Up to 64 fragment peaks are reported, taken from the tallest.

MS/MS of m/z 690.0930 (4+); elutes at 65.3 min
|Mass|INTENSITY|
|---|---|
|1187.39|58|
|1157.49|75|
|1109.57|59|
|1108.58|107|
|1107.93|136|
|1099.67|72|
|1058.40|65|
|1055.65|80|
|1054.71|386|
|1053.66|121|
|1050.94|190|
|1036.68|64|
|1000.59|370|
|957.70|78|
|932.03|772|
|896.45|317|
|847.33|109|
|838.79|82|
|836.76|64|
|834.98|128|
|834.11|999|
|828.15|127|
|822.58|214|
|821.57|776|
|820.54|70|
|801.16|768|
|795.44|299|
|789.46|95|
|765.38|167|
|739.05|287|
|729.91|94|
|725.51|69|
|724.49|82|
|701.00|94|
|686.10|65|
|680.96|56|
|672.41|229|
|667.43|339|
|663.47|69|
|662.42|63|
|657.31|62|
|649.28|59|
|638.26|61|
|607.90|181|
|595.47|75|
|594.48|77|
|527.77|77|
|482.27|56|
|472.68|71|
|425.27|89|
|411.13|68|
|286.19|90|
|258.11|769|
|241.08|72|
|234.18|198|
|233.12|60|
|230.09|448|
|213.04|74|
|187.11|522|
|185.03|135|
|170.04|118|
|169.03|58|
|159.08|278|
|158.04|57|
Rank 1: AWVWNTHADFADEC[Carbamidomethyl]PK[Label:13C(6)15N(2)]PELLAIR[Label:13C(6)15N(4)]
Reliability: high, 99%
Other candidates: n/a
Chemical formula: C113[13C]12H183N27[15N]6O35S
Share of listed intensity explained: 71%
Protein: Ran-specific GTPase-activating protein (RANBP1, P43487)
Residues: 119-141
Ions assigned:
834.11,y21+++
821.57,y7
932.03,y16++
258.11,b2
801.16,y20+++
230.09,a2
1054.71,y9
1000.59,y17++
667.43,y17+++
896.45,y15++ or y22+++
739.05,y19+++
159.08,imm W
672.41,y11++
822.58,y7 13C
1050.94,y18++
607.90,y10++
765.38,y13++
1107.93,y19++
185.03,y1
729.91,y12++
724.49,y6
838.79,y14++
1055.65,y9 13C
957.70,y8
527.77,y9++
663.47,y11-H2O++
1036.68,y9-H2O
657.31,b5
482.27,y4

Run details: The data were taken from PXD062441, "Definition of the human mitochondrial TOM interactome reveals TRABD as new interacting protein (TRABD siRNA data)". Source species: Homo sapiens. Sample conditions: strain: HEK293 Flp-In T-REx; material: whole cell lysate; medium: SILAC DMEM high glucose with 10% dialyzed FBS; time: 72 h after siRNA transfection; silac mix: TRABD siRNA versus non-targeting siRNA. Protease: trypsin. Which instrument and fragmentation? Orbitrap Ascend and HCD. Low-resolution MS/MS; allow 0.5 m/z on fragment masses.